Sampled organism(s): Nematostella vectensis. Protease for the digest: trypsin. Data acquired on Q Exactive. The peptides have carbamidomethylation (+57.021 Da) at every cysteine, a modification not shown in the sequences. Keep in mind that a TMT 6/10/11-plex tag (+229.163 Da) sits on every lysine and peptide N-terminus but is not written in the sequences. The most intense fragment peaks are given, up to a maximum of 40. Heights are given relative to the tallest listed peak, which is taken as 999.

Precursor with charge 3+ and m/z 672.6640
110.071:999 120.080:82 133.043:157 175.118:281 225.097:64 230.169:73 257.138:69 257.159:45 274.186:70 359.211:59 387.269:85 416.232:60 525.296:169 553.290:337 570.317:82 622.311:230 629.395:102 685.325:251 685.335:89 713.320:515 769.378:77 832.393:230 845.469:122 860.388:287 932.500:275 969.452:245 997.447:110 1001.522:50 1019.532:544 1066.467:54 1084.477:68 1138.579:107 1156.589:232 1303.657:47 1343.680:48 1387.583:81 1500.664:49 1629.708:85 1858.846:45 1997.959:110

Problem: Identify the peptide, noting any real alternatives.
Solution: EGHCFHSSSELEIVR
Certainty: 99%

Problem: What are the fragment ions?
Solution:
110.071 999 imm(H)
120.080 82 imm(F)
133.043 157 imm(C(cam))
175.118 281 y1
225.097 64 internal-HS
230.169 73 intact tag
257.138 69 unassigned
257.159 45 y2-NH3
274.186 70 y2
359.211 59 b1
387.269 85 y3
416.232 60 b2
525.296 169 a3
553.290 337 b3
570.317 82 unassigned
622.311 230 unassigned
629.395 102 y5
685.325 251 a4
685.335 89 unassigned
713.320 515 b4
769.378 77 unassigned
832.393 230 a5
845.469 122 y7
860.388 287 b5
932.500 275 y8
969.452 245 a6
997.447 110 b6
1001.522 50 y9-H2O
1019.532 544 y9
1066.467 54 b7-H2O
1084.477 68 b7
1138.579 107 y10-H2O
1156.589 232 y10
1303.657 47 y11
1343.680 48 unassigned
1387.583 81 b10
1500.664 49 b11
1629.708 85 b12
1858.846 45 unassigned
1997.959 110 unassigned

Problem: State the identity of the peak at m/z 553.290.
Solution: You are looking at b3 at m/z 553.290, which corresponds to the first 3 residues (EGH), charge 1+.